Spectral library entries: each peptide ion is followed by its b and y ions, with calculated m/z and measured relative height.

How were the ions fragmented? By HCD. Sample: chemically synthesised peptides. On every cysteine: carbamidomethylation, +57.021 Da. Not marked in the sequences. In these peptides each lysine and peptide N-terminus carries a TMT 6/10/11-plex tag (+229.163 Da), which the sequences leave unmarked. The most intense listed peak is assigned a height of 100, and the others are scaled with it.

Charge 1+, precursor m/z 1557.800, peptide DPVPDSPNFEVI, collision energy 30
<pre>
345.197 <31> b1
442.250 <4> b2
541.318 <73> b3
638.371 <2> b4
718.377 <10> y6
753.398 <100> b5
805.409 <4> y7
840.430 <40> b6
937.483 <2> b7
1017.489 <47> y9
1051.526 <10> b8
1116.557 <2> y10
1198.594 <12> b9
1213.610 <34> y11
1327.637 <27> b10
1426.705 <32> b11
</pre>

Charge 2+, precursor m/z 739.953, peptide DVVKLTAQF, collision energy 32
<pre>
294.145 <3> y2
345.197 <18> b1
444.266 <12> b2
450.800 <18> b4 2+
507.342 <25> b5 2+
543.334 <14> b3
557.865 <53> b6 2+
593.384 <55> b7 2+
657.413 <100> b8 2+
900.592 <7> b4
936.572 <13> y6
1013.676 <7> b5
1035.640 <14> y7
1114.724 <6> b6
1134.708 <14> y8
1185.761 <7> b7
</pre>

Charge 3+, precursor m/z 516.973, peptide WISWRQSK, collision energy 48
<pre>
232.158 <2> y2 2+
374.237 <3> y4 2+
376.276 <38> y1
416.250 <100> b1
463.308 <52> y2
467.277 <2> y5 2+
479.777 <6> b5 2+
510.793 <3> y6 2+
529.334 <46> b2
567.335 <7> y7 2+
587.322 <2> b7 2+
591.366 <25> y3
616.366 <38> b3
802.445 <5> b4
958.546 <2> b5
1020.579 <2> y6
1133.663 <2> y7
</pre>

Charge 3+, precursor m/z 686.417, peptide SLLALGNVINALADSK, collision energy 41
<pre>
317.202 <6> b1
376.276 <26> y1
430.286 <19> b2
463.308 <69> y2
543.370 <40> b3
578.335 <45> y3
614.407 <100> b4
649.372 <60> y4
727.492 <36> b5
762.456 <25> y5
784.513 <48> b6
833.493 <10> y6
898.556 <95> b7
947.536 <18> y7
997.624 <30> b8
1060.620 <4> y8
1110.708 <3> b9
1224.751 <1> b10
</pre>

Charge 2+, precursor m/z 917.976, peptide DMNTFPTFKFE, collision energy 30
<pre>
345.197 <36> b1
476.238 <19> b2
590.281 <25> b3
652.387 <17> y3
691.328 <36> b4
770.915 <71> b9 2+
799.455 <13> y4
838.397 <66> b5
844.450 <56> b10 2+
900.503 <10> y5
935.449 <3> b6
997.556 <100> y6
1036.497 <6> b7
1144.624 <22> y7
1183.566 <5> b8
1245.672 <14> y8
1359.715 <12> y9
1490.755 <9> y10
</pre>

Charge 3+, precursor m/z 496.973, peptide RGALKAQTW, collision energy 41
<pre>
193.639 <19> b1 2+
205.097 <100> y1
222.150 <11> b2 2+
257.669 <7> b3 2+
306.145 <54> y2
386.271 <90> b1
443.293 <8> b2
492.840 <54> b5 2+
528.358 <85> b6 2+
592.387 <69> b7 2+
627.414 <61> b4
</pre>

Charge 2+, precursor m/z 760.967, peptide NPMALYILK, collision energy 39
<pre>
344.213 <100> b1
376.276 <49> y1
441.266 <10> b2
489.360 <39> y2
572.306 <19> b3
602.444 <23> y3
643.344 <29> b4
756.428 <26> b5
765.507 <23> y4
878.591 <10> y5
919.491 <19> b6
949.628 <9> y6
1032.575 <10> b7
1080.669 <2> y7
1145.659 <3> b8
1177.722 <17> y8
</pre>

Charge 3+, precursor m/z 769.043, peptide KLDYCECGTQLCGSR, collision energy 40
<pre>
175.119 <33> y1
262.151 <2> y2
294.218 <12> b1 2+
319.172 <9> y3
350.760 <5> b2 2+
408.273 <100> b3 2+
479.203 <15> y4
489.805 <9> b4 2+
569.820 <9> b5 2+
587.428 <8> b1
592.287 <10> y5
634.341 <13> b6 2+
714.357 <7> b7 2+
720.346 <8> y6
742.868 <10> b8 2+
793.391 <8> b9 2+
815.539 <16> b3
821.393 <3> y7
857.421 <5> b10 2+
878.415 <15> y8
978.602 <3> b4
1022.489 <4> b13 2+
1038.446 <19> y9
1066.005 <3> b14 2+
1138.633 <2> b5
1167.488 <9> y10
1267.676 <3> b6
1327.519 <6> y11
1490.582 <10> y12
</pre>

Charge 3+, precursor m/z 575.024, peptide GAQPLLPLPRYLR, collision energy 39
<pre>
175.119 <31> y1
287.192 <4> b1
288.203 <2> y2
352.714 <6> y5 2+
358.229 <10> b2
451.266 <3> y3
457.782 <19> y7 2+
486.287 <100> b3
514.324 <4> y8 2+
583.340 <4> b4
619.393 <12> y10 2+
636.903 <4> b10 2+
683.422 <2> y11 2+
696.424 <27> b5
704.420 <7> y5
718.435 <3> b11 2+
718.940 <3> y12 2+
774.977 <6> b12 2+
809.508 <9> b6
914.557 <12> y7
1027.641 <2> y8
1237.778 <2> y10
</pre>

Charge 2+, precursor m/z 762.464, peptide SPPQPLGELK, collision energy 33
<pre>
317.202 <24> b1
376.276 <8> y1
414.255 <1> b2
443.284 <4> y6 2+
489.360 <8> y2
507.313 <1> y7 2+
555.840 <4> y8 2+
604.366 <100> y9 2+
618.402 <2> y3
639.366 <10> b4
675.424 <8> y4
788.508 <2> y5
849.503 <2> b6
885.561 <27> y6
1013.619 <2> y7
1035.567 <3> b8
1110.672 <6> y8
1148.651 <1> b9
1207.725 <15> y9
</pre>

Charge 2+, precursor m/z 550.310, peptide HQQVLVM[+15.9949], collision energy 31
<pre>
166.053 <65> y1
265.122 <35> y2
361.711 <100> b4 2+
367.229 <14> b1
378.206 <2> y3
418.253 <10> b5 2+
495.288 <16> b2
</pre>

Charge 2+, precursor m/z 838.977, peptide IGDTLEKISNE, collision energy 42
<pre>
262.103 <3> y2
343.254 <52> b1
400.276 <14> b2
515.303 <100> b3
608.371 <28> b7 2+
616.350 <30> b4
664.913 <8> b8 2+
708.429 <7> b9 2+
729.434 <19> b5
765.451 <4> b10 2+
819.477 <16> y5
858.477 <36> b6
948.520 <8> y6
1061.604 <11> y7
1162.652 <9> y8
1334.700 <5> y10
</pre>

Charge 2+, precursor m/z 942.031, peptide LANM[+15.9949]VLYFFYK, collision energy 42
<pre>
343.254 <100> b1
376.276 <68> y1
414.291 <51> b2
528.334 <72> b3
539.339 <46> y2
675.370 <13> b4
686.407 <31> y3
774.438 <8> b5
833.476 <23> y4
887.522 <4> b6
996.539 <13> y5
1109.623 <7> y6
1208.692 <3> y7
</pre>

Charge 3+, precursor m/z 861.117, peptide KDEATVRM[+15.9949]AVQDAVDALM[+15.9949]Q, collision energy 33
<pre>
147.076 <33> y1
294.112 <100> y2
351.731 <8> b2 2+
407.196 <15> y3
416.252 <3> b3 2+
478.233 <3> y4
551.829 <1> b6 2+
587.428 <3> b1
593.260 <4> y5
629.880 <5> b7 2+
738.916 <3> b9 2+
788.450 <9> b10 2+
831.498 <1> b3
852.479 <6> b11 2+
909.993 <26> b12 2+
945.511 <21> b13 2+
995.046 <24> b14 2+
1052.559 <45> b15 2+
1088.078 <63> b16 2+
1144.620 <40> b17 2+
1218.137 <6> b18 2+
</pre>